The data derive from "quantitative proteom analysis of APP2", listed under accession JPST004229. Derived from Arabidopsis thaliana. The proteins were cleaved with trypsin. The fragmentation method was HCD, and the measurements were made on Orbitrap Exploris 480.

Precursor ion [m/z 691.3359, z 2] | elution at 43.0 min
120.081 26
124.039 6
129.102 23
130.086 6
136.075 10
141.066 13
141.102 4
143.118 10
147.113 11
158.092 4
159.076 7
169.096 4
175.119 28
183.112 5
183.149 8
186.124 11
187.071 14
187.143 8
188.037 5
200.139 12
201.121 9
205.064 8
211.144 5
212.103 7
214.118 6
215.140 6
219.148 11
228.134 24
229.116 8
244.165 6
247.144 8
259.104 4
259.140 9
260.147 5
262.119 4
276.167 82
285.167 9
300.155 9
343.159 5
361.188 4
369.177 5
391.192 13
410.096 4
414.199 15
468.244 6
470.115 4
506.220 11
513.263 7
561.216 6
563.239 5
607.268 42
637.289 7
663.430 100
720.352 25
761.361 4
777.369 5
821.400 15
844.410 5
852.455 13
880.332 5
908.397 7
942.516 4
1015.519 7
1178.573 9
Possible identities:
#1 VFNIM[Oxidation]EELNEK | highly likely, 90%
Theoretical neutral mass: 1380.6595 Da
Precursor error: -1.6 ppm
Explained intensity: 13%
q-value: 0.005
Identified fragments: y1 (147.11); y6 (761.36); y7 (908.40); b2 (247.14); b3 (361.19); y1-H2O (129.10); y1-NH3 (130.09); a2 (219.15); imm. F (120.08)